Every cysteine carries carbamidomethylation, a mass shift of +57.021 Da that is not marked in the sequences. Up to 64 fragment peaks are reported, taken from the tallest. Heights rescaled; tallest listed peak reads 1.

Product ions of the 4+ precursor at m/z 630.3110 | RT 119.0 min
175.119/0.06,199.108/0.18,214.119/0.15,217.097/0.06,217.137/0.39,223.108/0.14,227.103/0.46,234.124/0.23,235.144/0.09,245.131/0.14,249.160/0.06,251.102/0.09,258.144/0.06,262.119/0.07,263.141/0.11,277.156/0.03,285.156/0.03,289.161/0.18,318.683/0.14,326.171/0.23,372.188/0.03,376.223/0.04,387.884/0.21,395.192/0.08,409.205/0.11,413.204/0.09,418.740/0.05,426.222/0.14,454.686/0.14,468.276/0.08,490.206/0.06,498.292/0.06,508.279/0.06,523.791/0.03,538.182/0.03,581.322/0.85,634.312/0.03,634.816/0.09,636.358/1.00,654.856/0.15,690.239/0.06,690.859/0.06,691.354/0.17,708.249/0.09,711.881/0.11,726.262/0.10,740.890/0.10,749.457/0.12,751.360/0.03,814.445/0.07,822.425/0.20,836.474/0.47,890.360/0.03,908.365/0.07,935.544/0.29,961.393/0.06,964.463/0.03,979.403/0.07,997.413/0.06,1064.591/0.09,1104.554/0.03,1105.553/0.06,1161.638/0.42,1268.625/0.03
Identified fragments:
636.358 y6+
581.322 y11++
836.474 y8+
227.103 internal PE
1161.638 y11+
935.544 y9+
326.171 internal PEV
234.124 internal NF-CO
387.884 y11+++
199.108 internal PE-CO
289.161 y3+
214.119 internal VN
654.856 y12++
426.222 y4+
318.683 y6++
223.108 a2+
711.881 y13++
726.262 b7+
1064.591 y10+
708.249 b7-H2O+
413.204 internal PEVS
251.102 b2+
468.276 y9++
979.403 b10-H2O+
262.119 internal NF
908.365 b9-H2O+
997.413 b10+
258.144 internal SAV
175.119 y1+
418.740 y8++
285.156 internal AVN
372.188 internal SAVN
538.182 b5+
523.791 y10-H2O++
Hits: {"YSDN[+0.9840]GSTLSAVNFPEVSLPLHGGR": "95%"}
Mods: deamidation on N4; Calculated mass: 2517.2136 Da; Share of listed intensity explained: 71%; Source protein: D-3-phosphoglycerate dehydrogenase (serA, P0A9T2); Residues: 315-338; Organism: Escherichia coli

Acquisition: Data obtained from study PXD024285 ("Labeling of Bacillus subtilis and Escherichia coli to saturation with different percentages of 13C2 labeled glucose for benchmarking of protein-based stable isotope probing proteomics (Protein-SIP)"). The study's record names Escherichia coli and Bacillus subtilis subsp. subtilis 6051-HGW. Benchmark for protein-based stable isotope probing: Escherichia coli and Bacillus subtilis pure cultures were grown to saturation labeling with glucose in which 0 to 10% was replaced by single-carbon labeled 13C2 glucose (eight levels, triplicate cultures). Proteomes were measured to test algorithms estimating 13C content of peptides. Sample conditions: strain: K12; material: cells; medium: M9 minimal medium with glucose; treatment: glucose-2-13C labeling; dose: 0% 13C2 glucose (natural abundance). Protein digestion was performed with trypsin. Mass spectrometer Q Exactive Plus, fragmentation HCD.